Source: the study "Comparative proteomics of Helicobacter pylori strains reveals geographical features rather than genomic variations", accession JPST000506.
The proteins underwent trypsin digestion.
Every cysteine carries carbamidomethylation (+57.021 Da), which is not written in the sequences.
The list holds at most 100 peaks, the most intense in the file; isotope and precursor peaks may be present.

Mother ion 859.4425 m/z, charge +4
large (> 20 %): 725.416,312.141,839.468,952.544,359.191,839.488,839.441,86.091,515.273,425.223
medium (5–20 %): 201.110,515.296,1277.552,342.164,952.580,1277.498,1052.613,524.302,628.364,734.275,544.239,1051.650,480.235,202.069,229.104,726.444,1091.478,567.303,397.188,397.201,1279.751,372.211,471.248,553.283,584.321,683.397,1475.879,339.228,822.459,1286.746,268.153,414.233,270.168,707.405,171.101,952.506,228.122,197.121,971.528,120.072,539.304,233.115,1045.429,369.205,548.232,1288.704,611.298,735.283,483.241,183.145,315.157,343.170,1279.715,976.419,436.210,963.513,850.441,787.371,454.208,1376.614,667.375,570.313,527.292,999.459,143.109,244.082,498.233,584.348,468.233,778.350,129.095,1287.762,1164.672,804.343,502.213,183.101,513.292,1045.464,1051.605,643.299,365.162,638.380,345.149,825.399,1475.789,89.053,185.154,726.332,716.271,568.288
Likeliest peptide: GIVSNIVPVADMPYTTDGEPVDIVLNPLGVPSR
ID confidence: likely, 80%
Other candidates: GIVSNIVPVADM(ox)PYTADGEPIDIVLNPLGVPSR [long shot, 10%]
More than one sequence is compatible with the scan.
Annotation for the leading candidate:
515.296,y5+
628.364,y6+ +L
725.416,y7+ +P
839.468,y8+ +N
952.544,y9+ +L
1051.605,y10+ +V
1279.751,y12+ +DI
1475.879,y14+ +PV
471.248,b5+
584.348,b6+ +I
683.397,b7+ +V
171.101,y3-H2O++
707.405,y7-H2O+
822.459,y8-NH3+
567.303,b6-NH3+
414.233,int IVSN
524.302,int PVDIV